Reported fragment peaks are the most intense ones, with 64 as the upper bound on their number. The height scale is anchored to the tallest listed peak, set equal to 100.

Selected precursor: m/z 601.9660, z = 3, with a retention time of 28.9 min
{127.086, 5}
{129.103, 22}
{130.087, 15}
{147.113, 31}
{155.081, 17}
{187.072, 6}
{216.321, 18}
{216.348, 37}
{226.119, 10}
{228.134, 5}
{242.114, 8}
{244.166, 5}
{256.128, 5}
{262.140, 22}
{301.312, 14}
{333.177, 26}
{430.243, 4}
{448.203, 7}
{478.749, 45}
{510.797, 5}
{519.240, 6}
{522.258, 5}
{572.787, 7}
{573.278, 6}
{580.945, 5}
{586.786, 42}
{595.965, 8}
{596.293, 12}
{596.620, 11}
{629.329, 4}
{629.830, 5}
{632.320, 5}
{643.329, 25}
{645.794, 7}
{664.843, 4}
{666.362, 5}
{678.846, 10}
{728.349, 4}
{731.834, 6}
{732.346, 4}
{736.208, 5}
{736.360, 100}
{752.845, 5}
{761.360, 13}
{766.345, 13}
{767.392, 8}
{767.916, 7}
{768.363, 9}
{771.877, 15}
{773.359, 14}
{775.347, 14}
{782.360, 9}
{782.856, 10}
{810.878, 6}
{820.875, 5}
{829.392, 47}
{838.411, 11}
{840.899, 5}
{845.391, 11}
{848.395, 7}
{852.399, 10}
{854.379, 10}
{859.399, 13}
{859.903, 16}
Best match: RARLGEASDSELADADK, secure, 99%
PTMs: none
Elemental formula: C72H122N24O30
Precursor error: +0.2 ppm
Cleavages seen: 8 of 16
Protein match: Centrosomal protein of 170 kDa (Cep170, Q6A065)
Species: Mus musculus
Precursor neutral mass: 1802.876 Da
Stretches of unproven order: R1-D9
Assignments: 147.113 y1; 262.140 y2; 333.177 y3; 448.203 y4; 519.240 y5; 632.320 y6; 761.360 y7; 848.395 y8; 478.749 b9++; 586.786 b11++; 643.329 b12++; 678.846 b13++; 736.360 b14++; 771.877 b15++; 829.392 b16++; 129.103 y1-H2O; 130.087 y1-NH3; 666.362 b6-NH3; 820.875 b16-NH3++; 595.965 parent-H2O+++; 596.293 parent-NH3+++; 187.072 int(GE)

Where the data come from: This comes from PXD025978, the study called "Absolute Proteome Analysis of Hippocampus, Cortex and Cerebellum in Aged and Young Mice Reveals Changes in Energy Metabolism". Source species: Mus musculus. The sample: strain: C57BL/10J; extract: SDS lysate, MED FASP LysC and trypsin digest. Digestion protease: trypsin. Spectra were acquired by HCD fragmentation; the instrument was Q Exactive HF.